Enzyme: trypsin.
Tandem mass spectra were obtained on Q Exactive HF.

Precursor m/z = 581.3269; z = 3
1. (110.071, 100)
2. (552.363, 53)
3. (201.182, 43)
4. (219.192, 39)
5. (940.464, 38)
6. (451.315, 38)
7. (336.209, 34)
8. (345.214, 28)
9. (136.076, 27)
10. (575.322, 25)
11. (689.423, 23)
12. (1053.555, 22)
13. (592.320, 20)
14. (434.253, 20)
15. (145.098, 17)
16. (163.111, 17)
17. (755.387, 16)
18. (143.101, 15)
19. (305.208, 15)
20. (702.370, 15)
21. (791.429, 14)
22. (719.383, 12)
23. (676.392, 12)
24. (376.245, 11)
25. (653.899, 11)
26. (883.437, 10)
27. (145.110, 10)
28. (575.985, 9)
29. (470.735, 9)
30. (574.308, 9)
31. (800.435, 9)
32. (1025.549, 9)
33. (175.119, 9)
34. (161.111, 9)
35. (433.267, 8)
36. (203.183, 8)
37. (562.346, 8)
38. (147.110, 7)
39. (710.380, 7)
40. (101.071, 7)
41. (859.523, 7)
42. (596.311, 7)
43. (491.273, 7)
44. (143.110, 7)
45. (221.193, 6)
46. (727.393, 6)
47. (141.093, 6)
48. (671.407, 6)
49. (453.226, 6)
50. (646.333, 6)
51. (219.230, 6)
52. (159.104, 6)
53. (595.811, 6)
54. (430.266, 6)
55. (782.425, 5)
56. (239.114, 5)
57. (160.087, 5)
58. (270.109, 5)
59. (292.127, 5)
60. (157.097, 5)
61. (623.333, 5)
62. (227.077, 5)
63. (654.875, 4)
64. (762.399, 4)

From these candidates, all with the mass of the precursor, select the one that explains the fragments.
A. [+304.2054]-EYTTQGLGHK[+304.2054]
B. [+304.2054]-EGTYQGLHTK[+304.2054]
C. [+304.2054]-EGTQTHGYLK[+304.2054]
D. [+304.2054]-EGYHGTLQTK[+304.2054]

B fits best. Compare the matched b and y ions: 4 for A, 15 for B, 6 for C and 7 for D.

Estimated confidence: near certain
Annotated peaks: 451.315 y1+ +K[+304.2054] | 552.363 y2+ +T | 689.423 y3+ +H | 345.214 y3++ | 859.523 y5+ +GL | 430.266 y5++ | 434.253 b1+ +[+304.2054]-E | 491.273 b2+ +G | 592.320 b3+ +T | 755.387 b4+ +Y | 883.437 b5+ +Q | 940.464 b6+ +G | 1053.555 b7+ +L | 595.811 b8++ +H | 646.333 b9++ +T | 671.407 y3-H2O+ | 336.209 y3-H2O++ | 574.308 b3-H2O+ | 727.393 a4+ | 1025.549 a7+ | 575.322 prec-H2O+++ | 239.114 int. HT | 292.127 int. YQ | 101.071 immonium Q | 110.071 immonium H | 136.076 immonium Y | 596.311 b8++ iso1